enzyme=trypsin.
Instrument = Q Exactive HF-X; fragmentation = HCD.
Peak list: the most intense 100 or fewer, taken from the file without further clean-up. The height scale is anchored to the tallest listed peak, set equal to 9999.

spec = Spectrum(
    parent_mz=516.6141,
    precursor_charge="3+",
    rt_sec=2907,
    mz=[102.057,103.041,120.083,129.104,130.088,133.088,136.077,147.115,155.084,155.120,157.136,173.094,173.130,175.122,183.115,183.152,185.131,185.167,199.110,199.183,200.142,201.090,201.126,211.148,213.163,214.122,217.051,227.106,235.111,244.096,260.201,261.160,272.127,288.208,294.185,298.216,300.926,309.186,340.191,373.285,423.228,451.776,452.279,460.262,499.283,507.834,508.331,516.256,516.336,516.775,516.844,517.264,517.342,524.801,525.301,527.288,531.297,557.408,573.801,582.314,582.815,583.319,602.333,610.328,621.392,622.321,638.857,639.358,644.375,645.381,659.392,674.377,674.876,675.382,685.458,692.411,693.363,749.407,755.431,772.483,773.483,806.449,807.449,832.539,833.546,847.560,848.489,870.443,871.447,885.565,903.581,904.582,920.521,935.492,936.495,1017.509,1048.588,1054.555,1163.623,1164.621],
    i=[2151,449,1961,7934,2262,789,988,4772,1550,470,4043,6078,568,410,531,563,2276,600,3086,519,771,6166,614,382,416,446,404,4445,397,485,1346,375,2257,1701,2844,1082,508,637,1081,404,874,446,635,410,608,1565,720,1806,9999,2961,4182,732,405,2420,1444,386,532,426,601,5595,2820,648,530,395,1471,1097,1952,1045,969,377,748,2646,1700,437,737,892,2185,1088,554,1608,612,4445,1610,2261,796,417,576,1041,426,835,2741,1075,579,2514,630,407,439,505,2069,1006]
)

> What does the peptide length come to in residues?
Number of residues: 14.

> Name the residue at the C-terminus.
K, that is, lysine.

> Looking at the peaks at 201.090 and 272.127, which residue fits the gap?
The peaks are 71.037 apart, matching alanine (A) with residue mass 71.037.

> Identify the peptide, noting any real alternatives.
AEALN(+0.98)GAIDRLEFK, 0.99

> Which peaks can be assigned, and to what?
102.057  imm(E)
120.083  imm(F)
129.104  y1-H2O
130.088  y1-NH3
147.115  y1
173.094  a2
201.090  b2
244.096  int N(+0.98)GA
272.127  b3
294.185  y2
423.228  y3
524.801  y9++
525.301  y9++ 13C
573.801  y10-NH3++
582.314  y10++
582.815  y10++ 13C
583.319  y10++ 13C2
638.857  y11++
639.358  y11++ 13C
674.377  y12++
674.876  y12++ 13C
675.382  y12++ 13C2
692.411  y5
1048.588  y9
1163.623  y10
1164.621  y10 13C

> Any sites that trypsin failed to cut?
1 found, after R10.

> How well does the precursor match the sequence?
By calculation the m/z is 516.6070, which means an error of +13.8 ppm.

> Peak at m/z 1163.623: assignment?
The ion at m/z 1163.623 is y10, corresponding to the last 10 residues (NGAIDRLEFK), charge 1+.

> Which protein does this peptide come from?
MerR family transcriptional regulator (RAK27_17290, A0AAW9K9Y9, Carnobacterium maltaromaticum), residues 95 to 108.